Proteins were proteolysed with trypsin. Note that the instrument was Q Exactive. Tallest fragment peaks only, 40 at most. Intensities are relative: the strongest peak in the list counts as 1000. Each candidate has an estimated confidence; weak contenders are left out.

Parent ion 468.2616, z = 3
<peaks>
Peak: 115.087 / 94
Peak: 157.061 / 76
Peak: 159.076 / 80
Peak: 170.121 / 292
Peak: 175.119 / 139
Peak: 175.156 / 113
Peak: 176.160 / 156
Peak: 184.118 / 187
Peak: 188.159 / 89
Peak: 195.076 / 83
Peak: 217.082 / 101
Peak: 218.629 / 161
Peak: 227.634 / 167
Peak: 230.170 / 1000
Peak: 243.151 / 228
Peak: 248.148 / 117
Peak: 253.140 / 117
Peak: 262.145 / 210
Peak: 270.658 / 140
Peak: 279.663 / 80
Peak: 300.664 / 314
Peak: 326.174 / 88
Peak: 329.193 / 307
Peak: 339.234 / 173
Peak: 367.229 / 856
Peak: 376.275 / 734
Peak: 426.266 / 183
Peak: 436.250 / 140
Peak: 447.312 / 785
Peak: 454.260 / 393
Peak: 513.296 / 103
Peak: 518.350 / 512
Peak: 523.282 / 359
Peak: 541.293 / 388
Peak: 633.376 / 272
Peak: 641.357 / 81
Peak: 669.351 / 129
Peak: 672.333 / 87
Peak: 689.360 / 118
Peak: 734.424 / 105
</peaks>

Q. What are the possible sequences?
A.
- (+229.16)-HSSQTDAAK(+229.16) [very high]

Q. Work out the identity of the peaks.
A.
  184.118 b1++
  217.082 internal TD
  218.629 b2-H2O++
  227.634 b2++
  230.170 intact tag
  262.145 b3-H2O++
  326.174 b4-H2O++
  339.234 a1+
  367.229 b1+
  376.275 y1+
  426.266 a2+
  436.250 b2-H2O+
  447.312 y2+
  454.260 b2+
  513.296 a3+
  518.350 y3+
  523.282 b3-H2O+
  541.293 b3+
  633.376 y4+
  641.357 a4+
  669.351 b4+
  734.424 y5+

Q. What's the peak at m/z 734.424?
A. Ion: y5+. m/z: 734.424. Corresponds to the last 5 residues (TDAAK), charge 1+.

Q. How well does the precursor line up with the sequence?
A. Since the calculated m/z is 468.2612, the error works out to +0.8 ppm.